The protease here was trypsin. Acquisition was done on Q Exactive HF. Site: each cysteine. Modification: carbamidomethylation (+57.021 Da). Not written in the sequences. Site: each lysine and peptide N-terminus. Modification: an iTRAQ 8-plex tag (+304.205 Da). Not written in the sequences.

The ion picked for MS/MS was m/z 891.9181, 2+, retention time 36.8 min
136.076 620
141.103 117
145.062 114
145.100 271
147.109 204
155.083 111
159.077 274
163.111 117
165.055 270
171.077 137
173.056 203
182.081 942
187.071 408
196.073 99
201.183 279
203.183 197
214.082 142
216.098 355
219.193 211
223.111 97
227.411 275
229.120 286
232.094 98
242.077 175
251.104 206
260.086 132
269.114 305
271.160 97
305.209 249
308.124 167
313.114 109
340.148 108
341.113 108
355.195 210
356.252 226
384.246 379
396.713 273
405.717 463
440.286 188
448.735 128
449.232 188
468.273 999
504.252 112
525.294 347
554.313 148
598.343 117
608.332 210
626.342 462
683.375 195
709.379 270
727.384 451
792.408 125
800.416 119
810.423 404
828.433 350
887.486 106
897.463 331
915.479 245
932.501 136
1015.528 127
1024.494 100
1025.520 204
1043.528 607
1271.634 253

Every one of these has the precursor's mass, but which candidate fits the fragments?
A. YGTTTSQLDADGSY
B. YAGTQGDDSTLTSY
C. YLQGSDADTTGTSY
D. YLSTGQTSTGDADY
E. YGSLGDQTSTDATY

YGTTTSQLDADGSY, option A.

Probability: 99%
Fragment assignments: 182.081 [y1], 269.114 [y2], 468.273 [b1], 525.294 [b2], 626.342 [b3], 727.384 [b4], 828.433 [b5], 915.479 [b6], 1043.528 [b7], 1271.634 [b9], 251.104 [y2-H2O], 308.124 [y3-H2O], 608.332 [b3-H2O], 709.379 [b4-H2O], 810.423 [b5-H2O], 897.463 [b6-H2O], 1025.520 [b7-H2O], 440.286 [a1], 598.343 [a3], 1015.528 [a7], 145.062 [internal-GS], 159.077 [internal-GT], 173.056 [internal-DG], 187.071 [internal-DA], 216.098 [internal-SQ], 242.077 [internal-DGS-H2O], 260.086 [internal-DGS], 136.076 [imm(Y)], 305.209 [tag ion]